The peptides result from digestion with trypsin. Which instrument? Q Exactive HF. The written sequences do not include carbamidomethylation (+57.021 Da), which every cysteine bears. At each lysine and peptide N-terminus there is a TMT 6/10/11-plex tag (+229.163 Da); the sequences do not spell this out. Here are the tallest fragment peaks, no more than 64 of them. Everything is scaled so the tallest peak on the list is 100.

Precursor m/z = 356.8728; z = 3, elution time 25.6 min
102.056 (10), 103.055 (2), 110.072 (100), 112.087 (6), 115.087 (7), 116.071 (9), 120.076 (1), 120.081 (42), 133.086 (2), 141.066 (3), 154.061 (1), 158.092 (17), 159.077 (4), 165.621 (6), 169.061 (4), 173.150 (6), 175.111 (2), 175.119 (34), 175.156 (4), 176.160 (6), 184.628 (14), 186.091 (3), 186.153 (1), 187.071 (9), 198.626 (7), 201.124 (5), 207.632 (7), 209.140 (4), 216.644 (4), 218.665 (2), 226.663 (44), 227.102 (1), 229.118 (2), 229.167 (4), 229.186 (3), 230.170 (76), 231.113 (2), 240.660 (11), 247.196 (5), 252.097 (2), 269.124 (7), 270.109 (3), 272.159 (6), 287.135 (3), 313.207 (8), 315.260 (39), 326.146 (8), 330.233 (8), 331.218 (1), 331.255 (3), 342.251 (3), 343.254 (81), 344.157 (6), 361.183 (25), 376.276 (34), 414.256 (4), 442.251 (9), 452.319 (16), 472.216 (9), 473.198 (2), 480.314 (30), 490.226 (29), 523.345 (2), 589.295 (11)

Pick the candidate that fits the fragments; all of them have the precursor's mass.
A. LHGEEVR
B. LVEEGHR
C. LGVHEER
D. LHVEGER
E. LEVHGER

LHVEGER, choice D.

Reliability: strong
Annotation: {"175.119": "y1", "361.183": "y3", "490.226": "y4", "589.295": "y5", "343.254": "b1", "480.314": "b2", "240.660": "b2++", "158.092": "y1-NH3", "287.135": "y2-NH3", "344.157": "y3-NH3", "472.216": "y4-H2O", "473.198": "y4-NH3", "315.260": "a1", "452.319": "a2", "159.077": "int EG-CO", "169.061": "int EG-H2O", "187.071": "int EG", "201.124": "int VE-CO", "229.118": "int VE", "102.056": "imm E", "110.072": "imm H", "112.087": "imm R-NH3", "230.170": "intact tag"}